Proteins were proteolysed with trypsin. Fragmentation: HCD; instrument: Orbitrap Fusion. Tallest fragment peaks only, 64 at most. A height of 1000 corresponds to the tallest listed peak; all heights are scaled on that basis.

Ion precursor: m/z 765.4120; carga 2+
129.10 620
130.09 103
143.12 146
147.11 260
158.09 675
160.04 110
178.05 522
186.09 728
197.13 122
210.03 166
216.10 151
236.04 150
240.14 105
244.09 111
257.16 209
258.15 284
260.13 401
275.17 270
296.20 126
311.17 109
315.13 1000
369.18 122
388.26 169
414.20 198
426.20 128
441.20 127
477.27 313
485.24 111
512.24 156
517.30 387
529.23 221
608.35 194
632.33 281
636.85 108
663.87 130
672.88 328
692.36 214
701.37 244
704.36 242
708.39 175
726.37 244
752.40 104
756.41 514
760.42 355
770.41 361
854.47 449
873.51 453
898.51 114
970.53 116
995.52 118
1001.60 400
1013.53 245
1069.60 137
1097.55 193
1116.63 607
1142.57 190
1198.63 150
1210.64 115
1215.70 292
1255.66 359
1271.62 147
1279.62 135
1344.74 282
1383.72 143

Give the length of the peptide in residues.
Its length is 13 residues.

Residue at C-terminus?
That is lysine (K).

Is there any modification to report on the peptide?
Yes. Reportable: carbamidomethylation on the N-terminus.

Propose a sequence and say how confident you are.
[Carbamidomethyl]-GAEVDKLKDELQK
Reliability: 0.85
Alternatives: none in contention

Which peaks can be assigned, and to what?
129.10 is y(1)-H2O, 130.09 is y(1)-NH3, 147.11 is y(1), 158.09 is a(2), 186.09 is b(2), 257.16 is y(2)-H2O, 258.15 is y(2)-NH3, 275.17 is y(2), 315.13 is b(3), 388.26 is y(3), 414.20 is b(4), 517.30 is y(4), 529.23 is b(5), 608.35 is y(10)^2+, 632.33 is y(5), 663.87 is y(11)-H2O^2+, 672.88 is y(11)^2+, 692.36 is b(12)^2+, 708.39 is y(12)^2+, 752.40 is b(7)-H2O, 756.41 is precursor-H2O^2+, 760.42 is y(6), 770.41 is b(7), 873.51 is y(7), 898.51 is b(8), 995.52 is b(9)-H2O, 1001.60 is y(8), 1013.53 is b(9), 1116.63 is y(9), 1142.57 is b(10), 1215.70 is y(10), 1255.66 is b(11), 1344.74 is y(11), 1383.72 is b(12)

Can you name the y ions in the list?
y1, y2, y3, y4, y5, y6, y7, y8, y9, y10, y11 and y12.